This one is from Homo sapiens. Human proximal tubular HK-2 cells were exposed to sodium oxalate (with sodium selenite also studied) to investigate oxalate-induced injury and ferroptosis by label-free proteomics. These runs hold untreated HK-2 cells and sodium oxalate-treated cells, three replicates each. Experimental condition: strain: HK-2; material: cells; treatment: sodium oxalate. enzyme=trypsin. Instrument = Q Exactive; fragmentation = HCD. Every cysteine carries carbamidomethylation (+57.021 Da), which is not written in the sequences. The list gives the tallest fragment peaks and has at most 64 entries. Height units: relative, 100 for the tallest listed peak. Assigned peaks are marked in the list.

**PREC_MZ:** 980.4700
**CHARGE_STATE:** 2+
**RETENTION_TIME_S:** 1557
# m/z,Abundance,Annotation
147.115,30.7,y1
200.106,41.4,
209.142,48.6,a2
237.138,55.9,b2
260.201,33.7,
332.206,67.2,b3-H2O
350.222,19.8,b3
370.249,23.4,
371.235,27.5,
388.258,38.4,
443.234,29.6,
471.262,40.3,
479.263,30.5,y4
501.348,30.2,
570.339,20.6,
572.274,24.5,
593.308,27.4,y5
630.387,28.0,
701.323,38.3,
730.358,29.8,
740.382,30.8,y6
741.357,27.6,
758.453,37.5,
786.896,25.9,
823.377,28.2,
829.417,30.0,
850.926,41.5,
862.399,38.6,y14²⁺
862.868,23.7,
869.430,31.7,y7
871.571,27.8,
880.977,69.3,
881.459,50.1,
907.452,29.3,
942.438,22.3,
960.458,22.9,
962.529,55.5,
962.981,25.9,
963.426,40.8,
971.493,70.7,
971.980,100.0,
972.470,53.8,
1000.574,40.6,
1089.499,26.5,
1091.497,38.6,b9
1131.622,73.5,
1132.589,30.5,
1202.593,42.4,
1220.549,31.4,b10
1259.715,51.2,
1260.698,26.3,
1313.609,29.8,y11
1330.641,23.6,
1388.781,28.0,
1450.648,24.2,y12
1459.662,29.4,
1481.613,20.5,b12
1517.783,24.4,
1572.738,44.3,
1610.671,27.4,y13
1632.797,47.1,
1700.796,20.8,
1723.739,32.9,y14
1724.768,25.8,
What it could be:
  HVLCHNCAVEFNFGQK - secure, 99%
Modified residues: only the fixed ones | Theoretical neutral mass: 1958.8880 Da | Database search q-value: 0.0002 | From protein: Heterogeneous nuclear ribonucleoprotein U (HNRNPU, Q00839) | Location: 447-462 | Organism: Homo sapiens | Precursor neutral mass: 1958.925 Da